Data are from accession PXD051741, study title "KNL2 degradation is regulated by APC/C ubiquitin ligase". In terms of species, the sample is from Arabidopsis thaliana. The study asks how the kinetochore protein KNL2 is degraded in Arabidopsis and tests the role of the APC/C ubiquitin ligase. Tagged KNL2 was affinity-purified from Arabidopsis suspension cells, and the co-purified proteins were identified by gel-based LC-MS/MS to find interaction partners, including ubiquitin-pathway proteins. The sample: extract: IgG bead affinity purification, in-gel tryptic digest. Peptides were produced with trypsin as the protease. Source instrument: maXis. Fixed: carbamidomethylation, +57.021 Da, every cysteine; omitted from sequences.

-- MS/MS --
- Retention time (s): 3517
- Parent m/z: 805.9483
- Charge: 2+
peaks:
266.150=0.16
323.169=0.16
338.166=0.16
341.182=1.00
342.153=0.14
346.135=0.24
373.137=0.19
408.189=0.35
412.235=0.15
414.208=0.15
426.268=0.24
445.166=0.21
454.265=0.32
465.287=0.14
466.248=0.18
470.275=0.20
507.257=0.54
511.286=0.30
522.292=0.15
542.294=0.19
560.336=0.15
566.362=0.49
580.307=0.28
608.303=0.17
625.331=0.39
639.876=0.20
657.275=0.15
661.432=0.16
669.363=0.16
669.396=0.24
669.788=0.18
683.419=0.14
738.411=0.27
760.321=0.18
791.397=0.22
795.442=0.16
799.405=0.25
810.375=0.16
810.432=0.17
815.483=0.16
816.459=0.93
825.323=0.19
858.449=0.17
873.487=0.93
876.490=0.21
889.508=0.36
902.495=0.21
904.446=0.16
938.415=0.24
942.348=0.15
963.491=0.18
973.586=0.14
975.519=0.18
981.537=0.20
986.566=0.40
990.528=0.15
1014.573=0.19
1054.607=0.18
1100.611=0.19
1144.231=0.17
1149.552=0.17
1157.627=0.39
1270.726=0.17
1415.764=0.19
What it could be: {"(+26.02)-VASGLGNLGPLVVCTK": "85%", "something else": "15%"}
Mods: an acetaldehyde adduct on the N-terminus; Calculated monoisotopic mass: 1609.8862 Da; Mass error: -2.6 ppm; Matched intensity: 46%; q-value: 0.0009; Neutral mass: 1609.882 Da; Order not shown by the fragments: V1-G4, P10-V12, C14-K16
Peak assignments:
ion	m/z
y3+ +CTK	408.189
y4+ +V	507.257
y7+ +PLV	816.459
y8+ +G	873.487
y9+ +L	986.566
y10+ +N	1100.611
y11+ +G	1157.627
y12+ +L	1270.726
b4+	341.182
b5+ +L	454.265
b6+ +G	511.286
b7+ +N	625.331
b8+ +L	738.411
b9+ +G	795.442
y10-NH3++	542.294
b3-H2O+	266.150
b4-H2O+	323.169
b7-NH3+	608.303
a5+	426.268